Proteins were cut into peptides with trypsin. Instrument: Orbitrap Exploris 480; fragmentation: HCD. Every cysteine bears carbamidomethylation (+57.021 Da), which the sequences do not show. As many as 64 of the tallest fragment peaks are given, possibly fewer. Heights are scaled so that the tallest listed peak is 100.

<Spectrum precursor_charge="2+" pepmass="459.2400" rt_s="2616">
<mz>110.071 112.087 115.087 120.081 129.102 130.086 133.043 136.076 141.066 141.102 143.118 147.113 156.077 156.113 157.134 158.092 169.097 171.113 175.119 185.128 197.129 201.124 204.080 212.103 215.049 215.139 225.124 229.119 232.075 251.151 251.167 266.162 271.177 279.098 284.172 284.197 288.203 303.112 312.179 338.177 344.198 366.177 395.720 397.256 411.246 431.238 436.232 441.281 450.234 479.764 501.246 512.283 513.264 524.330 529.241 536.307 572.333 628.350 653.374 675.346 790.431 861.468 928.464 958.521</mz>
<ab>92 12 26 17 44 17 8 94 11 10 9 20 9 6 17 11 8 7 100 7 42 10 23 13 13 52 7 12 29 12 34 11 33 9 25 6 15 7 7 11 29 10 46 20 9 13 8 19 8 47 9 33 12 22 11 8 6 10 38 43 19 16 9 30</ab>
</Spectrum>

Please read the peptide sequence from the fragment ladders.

Neutral precursor mass: 916.465 Da, from m/z 459.2400 at charge 2+.

With water plus a proton (19.018) as the starting point, the y ladder from the C-terminus reads:
y1 147.113: +128.095 = K
y2 284.172: +137.059 = H
y3 397.256: +113.084 = L/I
y4 512.283: +115.027 = D
y5 675.346: +163.063 = Y
Subtract the last y ion from the whole peptide (MH+): 242.13 = a gap that may be E + L/I, or K + N (this step gives no order)

From these steps alone: (242.13 Da)YDLHK. I and L are not distinguished.

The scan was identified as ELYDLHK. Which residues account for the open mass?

242.13 Da is EL, whose residues add up to 242.127.
Its calculated mass is 916.465 Da, and the precursor gives 916.465.

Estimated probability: 98%
Peaks accounted for: [(110.071, "imm H"), (129.102, "y1-H2O"), (130.086, "y1-NH3"), (136.076, "imm Y"), (147.113, "y1"), (215.139, "a2"), (225.124, "b2-H2O"), (266.162, "y2-H2O"), (284.172, "y2"), (338.177, "y5 2+"), (366.177, "internal-DLH"), (397.256, "y3"), (450.234, "prec-H2O 2+"), (512.283, "y4"), (529.241, "internal-YDLH"), (675.346, "y5")]